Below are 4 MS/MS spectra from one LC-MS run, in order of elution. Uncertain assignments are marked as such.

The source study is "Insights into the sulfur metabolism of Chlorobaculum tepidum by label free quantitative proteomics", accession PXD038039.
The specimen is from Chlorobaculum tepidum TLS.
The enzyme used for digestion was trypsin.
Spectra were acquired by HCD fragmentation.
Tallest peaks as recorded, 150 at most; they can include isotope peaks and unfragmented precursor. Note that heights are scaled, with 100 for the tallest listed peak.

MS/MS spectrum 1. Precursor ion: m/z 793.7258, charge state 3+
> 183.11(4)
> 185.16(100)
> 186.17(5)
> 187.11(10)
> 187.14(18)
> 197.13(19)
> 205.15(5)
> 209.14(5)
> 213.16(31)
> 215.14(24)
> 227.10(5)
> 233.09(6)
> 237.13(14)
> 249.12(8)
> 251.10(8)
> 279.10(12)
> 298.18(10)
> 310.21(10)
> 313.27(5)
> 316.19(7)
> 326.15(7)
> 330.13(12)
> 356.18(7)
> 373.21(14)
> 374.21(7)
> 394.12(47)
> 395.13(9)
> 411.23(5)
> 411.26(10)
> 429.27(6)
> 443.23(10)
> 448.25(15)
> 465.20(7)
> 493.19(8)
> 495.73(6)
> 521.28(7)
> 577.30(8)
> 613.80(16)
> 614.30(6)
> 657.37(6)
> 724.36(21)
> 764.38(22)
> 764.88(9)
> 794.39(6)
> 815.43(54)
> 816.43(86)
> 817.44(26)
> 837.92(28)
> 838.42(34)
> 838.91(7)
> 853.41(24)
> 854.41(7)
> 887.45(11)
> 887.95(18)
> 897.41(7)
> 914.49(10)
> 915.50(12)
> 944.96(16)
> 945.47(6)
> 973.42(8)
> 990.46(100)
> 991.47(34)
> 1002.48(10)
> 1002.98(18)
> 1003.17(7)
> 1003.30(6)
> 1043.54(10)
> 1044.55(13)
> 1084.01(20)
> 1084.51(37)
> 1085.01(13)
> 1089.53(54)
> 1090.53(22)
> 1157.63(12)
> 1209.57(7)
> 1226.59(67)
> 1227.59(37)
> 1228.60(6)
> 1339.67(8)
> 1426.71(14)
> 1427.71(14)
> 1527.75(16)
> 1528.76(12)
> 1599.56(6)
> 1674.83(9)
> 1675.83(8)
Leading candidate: LVYDDVFTSIHVHEFESSVR, almost certain, 99%
Calculated monoisotopic mass: 2378.1543 Da
Fragment annotation:
ion	m/z
a2+	185.16
a2+ iso1	186.17
SV internal	187.11
HV-CO internal	209.14
b2+	213.16
HV internal	237.13
FT internal	249.12
YD-CO internal	251.10
YD internal	279.10
DDV internal	330.13
YDD internal	394.12
YDD internal iso1	395.13
y4+	448.25
VYDD internal	493.19
y5+	577.30
y10++	613.80
y10++ iso1	614.30
y6+	724.36
y13++	764.38
y13++ iso1	764.88
y14++	837.92
y14++ iso1	838.42
y14++ iso2	838.91
y7+	853.41
y7+ iso1	854.41
y15++	887.45
y15++ iso1	887.95
y16++	944.96
y16++ iso1	945.47
y8+	990.46
y8+ iso1	991.47
y17++	1002.48
y17++ iso1	1002.98
y18++	1084.01
y18++ iso1	1084.51
y18++ iso2	1085.01
y9+	1089.53
y9+ iso1	1090.53
y10-NH3+	1209.57
y10+	1226.59
y10+ iso1	1227.59
y10+ iso2	1228.60
y11+	1339.67
y12+	1426.71
y12+ iso1	1427.71
y13+	1527.75
y13+ iso1	1528.76
y14+	1674.83
y14+ iso1	1675.83
Another precursor seems to contribute: ITLTIEVPPTFPEK/2 at m/z 792.95, with b2+ 215.14, y3+ 373.21, b4+ 429.27, y7+ 815.43, y9+ 1043.54

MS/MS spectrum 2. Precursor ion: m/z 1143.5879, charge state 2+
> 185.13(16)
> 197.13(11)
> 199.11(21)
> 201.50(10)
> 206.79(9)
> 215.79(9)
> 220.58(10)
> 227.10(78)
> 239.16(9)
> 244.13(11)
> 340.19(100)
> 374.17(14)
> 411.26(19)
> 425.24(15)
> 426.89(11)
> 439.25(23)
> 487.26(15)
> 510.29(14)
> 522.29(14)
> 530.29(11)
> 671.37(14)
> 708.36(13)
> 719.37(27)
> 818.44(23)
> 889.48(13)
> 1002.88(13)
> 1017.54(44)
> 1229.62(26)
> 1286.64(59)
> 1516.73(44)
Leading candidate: ALFPELVTEGPDGAAVNMDVLK, highly likely, 90%
Calculated monoisotopic mass: 2285.1613 Da
Fragment annotation:
ion	m/z
b2+	185.13
PE-CO internal	199.11
PE internal	227.10
PEL internal	340.19
FPE internal	374.17
PELV internal	439.25
LFPE internal	487.26
b6+	671.37
y6+	719.37
y7+	818.44
y8+	889.48
y10+	1017.54
y12+	1229.62
y13+	1286.64
y15+	1516.73

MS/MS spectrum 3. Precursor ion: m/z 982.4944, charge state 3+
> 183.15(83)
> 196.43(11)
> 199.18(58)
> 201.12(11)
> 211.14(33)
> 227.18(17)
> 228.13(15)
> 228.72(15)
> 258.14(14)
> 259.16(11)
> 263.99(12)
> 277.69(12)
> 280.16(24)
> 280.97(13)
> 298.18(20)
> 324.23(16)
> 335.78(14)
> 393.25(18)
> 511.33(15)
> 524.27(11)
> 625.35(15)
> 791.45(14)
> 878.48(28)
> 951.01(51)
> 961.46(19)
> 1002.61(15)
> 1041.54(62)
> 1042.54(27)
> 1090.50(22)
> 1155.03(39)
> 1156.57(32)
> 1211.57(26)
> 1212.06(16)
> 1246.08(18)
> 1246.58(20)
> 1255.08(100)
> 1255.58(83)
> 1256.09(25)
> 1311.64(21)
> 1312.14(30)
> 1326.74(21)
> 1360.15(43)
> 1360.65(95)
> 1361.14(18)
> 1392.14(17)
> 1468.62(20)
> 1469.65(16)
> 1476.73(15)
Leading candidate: ILPISIEEEMRDSYLDYSMSVIVSR, highly likely, 90%
Calculated monoisotopic mass: 2944.4562 Da
Fragment annotation:
ion	m/z
LP-CO internal	183.15
a2+	199.18
IS internal	201.12
LP internal	211.14
b2+	227.18
PIS-H2O internal	280.16
PIS internal	298.18
b3+	324.23
y7+	791.45
y8+	878.48
y16++	961.46
y9+	1041.54
y9+ iso1	1042.54
y18++	1090.50
y19++	1155.03
y10+	1156.57
y20++	1211.57
y20++ iso1	1212.06
y21-H2O++	1246.08
y21-H2O++ iso1	1246.58
y21++	1255.08
y21++ iso1	1255.58
y21++ iso2	1256.09
y23++	1360.15
y23++ iso1	1360.65
y23++ iso2	1361.14

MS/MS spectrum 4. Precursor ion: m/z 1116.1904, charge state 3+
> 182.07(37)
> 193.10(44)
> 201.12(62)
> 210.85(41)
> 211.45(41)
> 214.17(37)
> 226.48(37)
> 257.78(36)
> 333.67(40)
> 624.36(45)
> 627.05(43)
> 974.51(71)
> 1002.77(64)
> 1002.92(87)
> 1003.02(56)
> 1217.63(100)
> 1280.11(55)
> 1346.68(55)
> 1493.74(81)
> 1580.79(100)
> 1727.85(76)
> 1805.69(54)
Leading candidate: ISVGEGM(ox)VSVGDFSHTFSFEGSVVNLFYYR, about even, 60%
Fragment annotation:
ion	m/z
b2+	201.12
y7+	974.51
y10+	1217.63
y11+	1346.68
y12+	1493.74
y13+	1580.79
y14+	1727.85